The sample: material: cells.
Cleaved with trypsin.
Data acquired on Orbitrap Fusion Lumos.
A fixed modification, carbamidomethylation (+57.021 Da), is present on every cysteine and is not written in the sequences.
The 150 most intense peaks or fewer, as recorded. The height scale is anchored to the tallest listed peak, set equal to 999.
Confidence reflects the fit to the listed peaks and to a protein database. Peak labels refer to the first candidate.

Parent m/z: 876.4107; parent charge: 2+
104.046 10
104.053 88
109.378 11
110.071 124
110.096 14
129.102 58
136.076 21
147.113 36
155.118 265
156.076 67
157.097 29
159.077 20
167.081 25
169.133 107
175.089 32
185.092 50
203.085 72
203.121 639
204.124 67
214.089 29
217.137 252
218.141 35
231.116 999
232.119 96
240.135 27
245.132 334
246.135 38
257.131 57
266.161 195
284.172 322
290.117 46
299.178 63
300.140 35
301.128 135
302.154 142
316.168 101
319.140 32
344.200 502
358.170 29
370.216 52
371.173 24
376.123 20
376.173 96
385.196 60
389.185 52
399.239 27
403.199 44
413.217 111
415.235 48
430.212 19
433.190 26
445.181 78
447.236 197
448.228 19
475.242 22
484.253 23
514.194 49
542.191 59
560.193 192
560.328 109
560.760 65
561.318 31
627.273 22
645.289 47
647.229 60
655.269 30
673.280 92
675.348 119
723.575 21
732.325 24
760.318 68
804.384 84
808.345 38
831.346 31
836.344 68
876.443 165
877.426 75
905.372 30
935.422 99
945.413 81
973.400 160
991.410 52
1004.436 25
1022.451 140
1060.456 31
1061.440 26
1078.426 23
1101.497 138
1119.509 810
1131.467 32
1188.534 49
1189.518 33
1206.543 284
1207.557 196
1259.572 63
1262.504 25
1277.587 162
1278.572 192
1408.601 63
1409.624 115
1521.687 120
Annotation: imm. M = 104.053, imm. H = 110.071, y1-H2O+ = 129.102, imm. Y = 136.076, y1+ = 147.113, int. SP-CO = 157.097, int. AS = 159.077, int. SP-H2O = 167.081, int. MA-CO = 175.089, int. SP = 185.092, int. MA = 203.085, a2+ = 203.121, a2+ iso1 = 204.124, int. ML-CO = 217.137, int. ML-CO iso1 = 218.141, b2+ = 231.116, b2+ iso1 = 232.119, int. ML = 245.132, int. ML iso1 = 246.135, y2-H2O+ = 266.161, y2+ = 284.172, int. MAS = 290.117, int. YH = 301.128, int. LMA = 316.168, b3+ = 344.200, int. MLM = 376.173, int. LMAS = 403.199, y3-NH3+ = 430.212, y3+ = 447.236, b4+ = 475.242, y4+ = 560.328, y5+ = 675.348, y6+ = 804.384, y7+ = 935.422, y8-H2O+ = 1004.436, y8+ = 1022.451, y9-H2O+ = 1101.497, y9+ = 1119.509, y10-H2O+ = 1188.534, y10-NH3+ = 1189.518, y10+ = 1206.543, y11-H2O+ = 1259.572, y11+ = 1277.587, y12+ = 1408.601, y13+ = 1521.687
Peptide call: VMLMASPSMEDLYHK
Match confidence: near certain
Could also be: none in contention
Chemical formula: C76H122N18O23S3
Error: -1.4 ppm
Bonds covered: 13 of 14
Residues the ladder does not order: V1-M2